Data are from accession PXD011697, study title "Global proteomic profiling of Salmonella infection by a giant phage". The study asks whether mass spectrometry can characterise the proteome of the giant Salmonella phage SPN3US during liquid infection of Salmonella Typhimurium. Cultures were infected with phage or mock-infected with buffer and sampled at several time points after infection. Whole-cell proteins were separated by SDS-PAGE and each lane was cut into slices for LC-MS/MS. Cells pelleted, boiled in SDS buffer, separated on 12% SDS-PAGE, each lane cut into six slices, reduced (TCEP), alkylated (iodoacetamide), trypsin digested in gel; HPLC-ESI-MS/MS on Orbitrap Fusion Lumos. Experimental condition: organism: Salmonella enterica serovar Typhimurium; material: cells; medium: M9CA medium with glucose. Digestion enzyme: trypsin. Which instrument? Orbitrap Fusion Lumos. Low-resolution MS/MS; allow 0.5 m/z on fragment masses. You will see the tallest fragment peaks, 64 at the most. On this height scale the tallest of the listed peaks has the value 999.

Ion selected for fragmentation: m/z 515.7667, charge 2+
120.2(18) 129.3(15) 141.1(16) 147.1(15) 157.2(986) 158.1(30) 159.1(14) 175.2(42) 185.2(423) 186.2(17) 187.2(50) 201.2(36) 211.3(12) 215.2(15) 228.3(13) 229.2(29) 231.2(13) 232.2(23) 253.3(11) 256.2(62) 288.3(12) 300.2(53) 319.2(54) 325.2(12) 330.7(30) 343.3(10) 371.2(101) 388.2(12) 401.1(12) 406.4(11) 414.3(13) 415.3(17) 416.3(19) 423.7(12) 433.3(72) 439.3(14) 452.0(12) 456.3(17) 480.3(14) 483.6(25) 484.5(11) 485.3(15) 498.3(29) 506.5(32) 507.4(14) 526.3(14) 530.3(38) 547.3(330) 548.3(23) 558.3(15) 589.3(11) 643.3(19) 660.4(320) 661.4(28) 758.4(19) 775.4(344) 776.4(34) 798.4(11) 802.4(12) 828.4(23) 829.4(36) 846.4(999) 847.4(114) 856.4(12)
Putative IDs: {"AIADINNSGR": "99%"}
PTMs: none; Elemental formula: C41H71N15O16; Explained intensity: 83%; Cleavages seen: 8 of 9; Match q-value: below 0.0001; Precursor neutral mass: 1029.519 Da; Residues the ladder does not order: A1-I2
Peak identities:
y1	175.2
y2	232.2
y3	319.2
y4	433.3
y5	547.3
y6	660.4
y6++	330.7
y7	775.4
y8	846.4
b2	185.2
b3	256.2
b4	371.2
y5-NH3	530.3
y8-NH3	829.4
a2	157.2
y5 13C	548.3
y6 13C	661.4
y7 13C	776.4
y8 13C	847.4